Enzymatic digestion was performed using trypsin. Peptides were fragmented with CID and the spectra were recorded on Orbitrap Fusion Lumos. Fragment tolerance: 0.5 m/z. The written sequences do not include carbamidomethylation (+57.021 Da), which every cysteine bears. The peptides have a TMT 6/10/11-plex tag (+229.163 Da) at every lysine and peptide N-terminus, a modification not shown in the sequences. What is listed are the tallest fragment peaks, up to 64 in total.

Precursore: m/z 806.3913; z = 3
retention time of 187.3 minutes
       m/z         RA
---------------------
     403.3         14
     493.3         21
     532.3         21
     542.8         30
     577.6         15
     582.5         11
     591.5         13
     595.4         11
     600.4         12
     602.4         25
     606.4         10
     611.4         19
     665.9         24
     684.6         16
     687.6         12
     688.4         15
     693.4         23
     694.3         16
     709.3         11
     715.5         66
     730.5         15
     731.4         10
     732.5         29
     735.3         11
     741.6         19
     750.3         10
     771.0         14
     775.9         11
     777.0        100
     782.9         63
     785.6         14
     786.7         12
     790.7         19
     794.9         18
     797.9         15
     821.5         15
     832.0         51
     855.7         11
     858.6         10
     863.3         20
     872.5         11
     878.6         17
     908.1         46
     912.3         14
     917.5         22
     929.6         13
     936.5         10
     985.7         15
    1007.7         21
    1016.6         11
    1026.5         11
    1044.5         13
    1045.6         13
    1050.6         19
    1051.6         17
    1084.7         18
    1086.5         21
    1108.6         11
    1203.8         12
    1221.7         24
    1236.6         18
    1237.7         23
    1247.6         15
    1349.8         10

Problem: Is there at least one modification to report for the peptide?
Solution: Modifications to report: none.

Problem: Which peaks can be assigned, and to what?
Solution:
ion	m/z
b10-H2O++	732.5
b4+	693.4
y13++	863.3
y8+	1050.6
b10++	741.6
y9+	1236.6
b9++	684.6
b14++	985.7
y6+	821.5
b7+	1044.5
b8++	591.5
y10++	687.6
b7-H2O+	1026.5
b12++	855.7
b8-H2O++	582.5
y4+	595.4
y7+	936.5

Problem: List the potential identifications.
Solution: YGQDYSTHWNDLLFCLR, probability 99%

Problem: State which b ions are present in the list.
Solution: b4, b7, b8, b9, b10, b12 and b14.

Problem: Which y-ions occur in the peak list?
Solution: y4, y6, y7, y8, y9, y10 and y13.